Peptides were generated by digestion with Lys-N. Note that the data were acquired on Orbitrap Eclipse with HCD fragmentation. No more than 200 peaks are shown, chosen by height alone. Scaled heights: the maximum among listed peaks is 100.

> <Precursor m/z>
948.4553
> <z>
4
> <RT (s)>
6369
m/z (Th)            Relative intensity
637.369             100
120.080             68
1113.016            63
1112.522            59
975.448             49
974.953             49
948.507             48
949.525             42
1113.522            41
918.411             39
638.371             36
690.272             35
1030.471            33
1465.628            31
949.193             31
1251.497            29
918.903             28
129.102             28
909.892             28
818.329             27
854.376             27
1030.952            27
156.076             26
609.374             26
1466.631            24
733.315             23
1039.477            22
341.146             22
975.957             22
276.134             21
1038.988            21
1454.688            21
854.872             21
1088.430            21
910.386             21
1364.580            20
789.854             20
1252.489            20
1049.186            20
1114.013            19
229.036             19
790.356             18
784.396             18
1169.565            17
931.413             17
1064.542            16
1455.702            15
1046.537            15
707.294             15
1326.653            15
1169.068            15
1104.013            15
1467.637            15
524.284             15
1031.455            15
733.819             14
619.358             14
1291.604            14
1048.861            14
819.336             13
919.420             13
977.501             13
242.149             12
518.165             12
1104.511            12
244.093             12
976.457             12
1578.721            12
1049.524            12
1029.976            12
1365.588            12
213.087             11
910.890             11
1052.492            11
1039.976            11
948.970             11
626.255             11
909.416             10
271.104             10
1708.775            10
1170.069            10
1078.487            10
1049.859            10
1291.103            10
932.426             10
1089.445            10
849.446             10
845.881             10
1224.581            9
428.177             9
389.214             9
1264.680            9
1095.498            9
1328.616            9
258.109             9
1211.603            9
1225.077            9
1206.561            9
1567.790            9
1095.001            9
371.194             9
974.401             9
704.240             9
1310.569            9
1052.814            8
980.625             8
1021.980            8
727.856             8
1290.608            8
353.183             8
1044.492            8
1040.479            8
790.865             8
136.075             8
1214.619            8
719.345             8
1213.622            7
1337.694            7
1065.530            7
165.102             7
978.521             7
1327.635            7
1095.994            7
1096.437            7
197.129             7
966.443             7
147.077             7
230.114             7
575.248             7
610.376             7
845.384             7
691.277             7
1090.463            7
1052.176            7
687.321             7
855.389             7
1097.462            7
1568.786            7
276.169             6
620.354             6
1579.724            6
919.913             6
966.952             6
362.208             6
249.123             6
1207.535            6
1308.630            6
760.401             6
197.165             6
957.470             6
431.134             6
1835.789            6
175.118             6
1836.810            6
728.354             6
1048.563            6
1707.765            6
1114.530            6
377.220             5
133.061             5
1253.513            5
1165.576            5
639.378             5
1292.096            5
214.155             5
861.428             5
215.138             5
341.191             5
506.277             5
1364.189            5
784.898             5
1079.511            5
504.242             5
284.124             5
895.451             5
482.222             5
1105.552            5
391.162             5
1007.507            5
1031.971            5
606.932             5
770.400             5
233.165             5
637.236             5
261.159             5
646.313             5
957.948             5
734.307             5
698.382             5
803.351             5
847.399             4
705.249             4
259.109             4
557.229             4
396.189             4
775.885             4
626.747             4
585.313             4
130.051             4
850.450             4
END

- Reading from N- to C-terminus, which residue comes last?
  Histidine, written H.

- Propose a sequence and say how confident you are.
  1. KFTFIPDQSFDQLFQLQEITLYNNRWSC(+57.02)DH: 99%

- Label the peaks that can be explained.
  156.076 = y1 +H, 271.104 = y2 +D, 431.134 = y3 +C(+57.02), 518.165 = y4 +S, 704.240 = y5 +W, 974.401 = y7 +NR, 1088.430 = y8 +N, 1251.497 = y9 +Y, 626.255 = y9^2+, 1364.580 = y10 +L, 1465.628 = y11 +T, 733.315 = y11^2+, 1578.721 = y12 +I, 789.854 = y12^2+, 1707.765 = y13 +E, 854.376 = y13^2+, 1835.789 = y14 +Q, 918.411 = y14^2+, 974.953 = y15^2+ +L, 1038.988 = y16^2+ +Q, 1112.522 = y17^2+ +F, 1169.068 = y18^2+ +L, 1290.608 = y20^2+ +DQ, 276.169 = b2 +KF, 377.220 = b3 +T, 524.284 = b4 +F, 637.369 = b5 +I, 849.446 = b7 +PD, 977.501 = b8 +Q, 1064.542 = b9 +S, 1211.603 = b10 +F, 1326.653 = b11 +D, 1454.688 = b12 +Q, 727.856 = b12^2+, 1567.790 = b13 +L, 784.396 = b13^2+, 845.384 = y13-H2O^2+, 845.881 = y13-NH3^2+, 909.416 = y14-H2O^2+, 909.892 = y14-NH3^2+, 966.443 = y15-NH3^2+, 1029.976 = y16-H2O^2+, 1030.471 = y16-NH3^2+, 1104.013 = y17-NH3^2+, 1224.581 = y19-NH3^2+, 506.277 = b4-H2O, 619.358 = b5-H2O, 1046.537 = b9-H2O, 1308.630 = b11-H2O, 719.345 = b12-NH3^2+, 775.885 = b13-NH3^2+, 609.374 = a5, 197.129 = IT-H2O internal, 213.087 = PD internal, 214.155 = QL-CO internal, 215.138 = IT internal, 230.114 = QE-CO internal, 233.165 = FI-CO internal, 242.149 = QL internal, 244.093 = DQ internal, 249.123 = FT internal, 258.109 = QE internal, 261.159 = FI internal, 276.134 = FQ internal, 341.146 = PDQ internal, 353.183 = LQE-H2O internal, 362.208 = TFI internal, 371.194 = LQE internal, 391.162 = FDQ internal, 396.189 = FTF internal, 428.177 = PDQS internal, 504.242 = FDQL internal, 575.248 = PDQSF internal, 690.272 = PDQSFD internal, 120.080 = imm F, 136.075 = imm Y, 610.376 = a5 13C, 638.371 = b5 13C, 639.378 = b5 13C2, 691.277 = PDQSFD internal 13C, 705.249 = y5 13C, 728.354 = b12^2+ 13C, 733.819 = y11^2+ 13C, 784.898 = b13^2+ 13C, 790.356 = y12^2+ 13C, 850.450 = b7 13C, 854.872 = y13^2+ 13C, 910.386 = y14-NH3^2+ 13C, 910.890 = y14-NH3^2+ 13C2, 966.952 = y15-NH3^2+ 13C, 975.448 = y15^2+ 13C, 975.957 = y15^2+ 13C2, 976.457 = y15^2+ 13C3, 1104.511 = y17-NH3^2+ 13C, 1113.016 = y17^2+ 13C, 1113.522 = y17^2+ 13C2, 1169.565 = y18^2+ 13C, 1170.069 = y18^2+ 13C2, 1225.077 = y19-NH3^2+ 13C, 1252.489 = y9 13C, 1291.103 = y20^2+ 13C, 1291.604 = y20^2+ 13C2, 1292.096 = y20^2+ 13C3, 1365.588 = y10 13C, 1455.702 = b12 13C, 1466.631 = y11 13C, 1467.637 = y11 13C2, 1568.786 = b13 13C, 1579.724 = y12 13C, 1708.775 = y13 13C

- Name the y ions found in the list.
  y1, y2, y3, y4, y5, y7, y8, y9, y10, y11, y12, y13, y14, y15, y16, y17, y18 and y20.

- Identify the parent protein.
  Oligodendrocyte-myelin glycoprotein (OMG, P23515), residues 202 to 231.